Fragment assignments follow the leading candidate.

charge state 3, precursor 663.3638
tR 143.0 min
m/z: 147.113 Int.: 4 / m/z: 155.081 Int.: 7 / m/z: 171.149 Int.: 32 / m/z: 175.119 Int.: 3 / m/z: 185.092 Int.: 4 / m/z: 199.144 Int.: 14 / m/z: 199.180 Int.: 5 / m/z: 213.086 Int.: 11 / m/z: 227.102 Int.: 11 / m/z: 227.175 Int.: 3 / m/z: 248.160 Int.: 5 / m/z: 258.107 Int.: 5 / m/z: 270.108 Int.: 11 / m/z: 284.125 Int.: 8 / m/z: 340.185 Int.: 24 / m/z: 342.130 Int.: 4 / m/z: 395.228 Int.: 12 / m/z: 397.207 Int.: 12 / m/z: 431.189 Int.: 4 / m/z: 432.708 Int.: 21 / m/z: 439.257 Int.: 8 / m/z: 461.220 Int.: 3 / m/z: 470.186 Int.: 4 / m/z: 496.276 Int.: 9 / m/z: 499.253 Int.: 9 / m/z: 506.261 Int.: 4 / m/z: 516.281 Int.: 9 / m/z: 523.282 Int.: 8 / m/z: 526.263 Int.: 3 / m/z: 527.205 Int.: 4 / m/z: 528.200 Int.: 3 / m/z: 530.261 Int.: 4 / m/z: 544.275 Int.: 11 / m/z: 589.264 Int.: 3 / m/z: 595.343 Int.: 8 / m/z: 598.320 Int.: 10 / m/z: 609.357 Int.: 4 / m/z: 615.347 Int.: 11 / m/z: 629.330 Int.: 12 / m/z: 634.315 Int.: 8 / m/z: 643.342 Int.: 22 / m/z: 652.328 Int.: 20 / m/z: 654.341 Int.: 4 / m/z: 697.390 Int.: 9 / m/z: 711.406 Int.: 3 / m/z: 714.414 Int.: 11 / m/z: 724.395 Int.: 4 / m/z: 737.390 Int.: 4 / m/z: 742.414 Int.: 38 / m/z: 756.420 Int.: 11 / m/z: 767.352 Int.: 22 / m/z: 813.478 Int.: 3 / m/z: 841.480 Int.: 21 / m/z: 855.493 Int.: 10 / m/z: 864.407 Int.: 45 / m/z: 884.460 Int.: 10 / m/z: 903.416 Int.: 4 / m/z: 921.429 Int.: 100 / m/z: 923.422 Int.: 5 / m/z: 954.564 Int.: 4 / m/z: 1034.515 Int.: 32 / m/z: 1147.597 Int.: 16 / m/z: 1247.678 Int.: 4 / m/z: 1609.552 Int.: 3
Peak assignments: {"921.429": "y8", "864.407": "y7", "742.414": "b7", "171.149": "a2", "1034.515": "y9", "340.185": "internal PEL", "767.352": "y6", "841.480": "b8", "432.708": "y7^2", "652.328": "y5", "1147.597": "y10", "199.144": "b2", "629.330": "b6", "395.228": "y3", "397.207": "internal GPEL", "227.102": "internal PE", "714.414": "a7", "270.108": "internal GPD", "213.086": "internal PD", "523.282": "y4", "284.125": "internal GPE", "439.257": "internal PELV", "634.315": "y5-H2O", "155.081": "internal GP", "258.107": "internal EQ", "248.160": "y2", "199.180": "internal LL-CO", "342.130": "internal PDE", "506.261": "y4-NH3", "147.113": "y1", "470.186": "internal PDEQ", "431.189": "internal FGPE", "954.564": "b9", "724.395": "b7-H2O", "903.416": "y8-H2O", "185.092": "internal PD-CO", "227.175": "internal LL", "461.220": "y8^2"}
Top candidate: VVFGPELVLLGPDEQFTK
ID confidence: confident
Mods: none; Molecular formula: C94H146N20O27; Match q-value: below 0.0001; Source protein: MVP (MEDL_1334, A0A8S3PPQ6); Residues: 122-139; Order not shown by the fragments: F3-E6

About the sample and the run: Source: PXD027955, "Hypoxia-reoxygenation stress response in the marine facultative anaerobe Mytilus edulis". The sample material stems from Mytilus edulis. Sample conditions: material: digestive gland mitochondria; extract: phosphoprotein enrichment; treatment: hypoxia-reoxygenation (10 min anoxia, 15 min reoxygenation). Protease used: trypsin. Instrument | Q Exactive.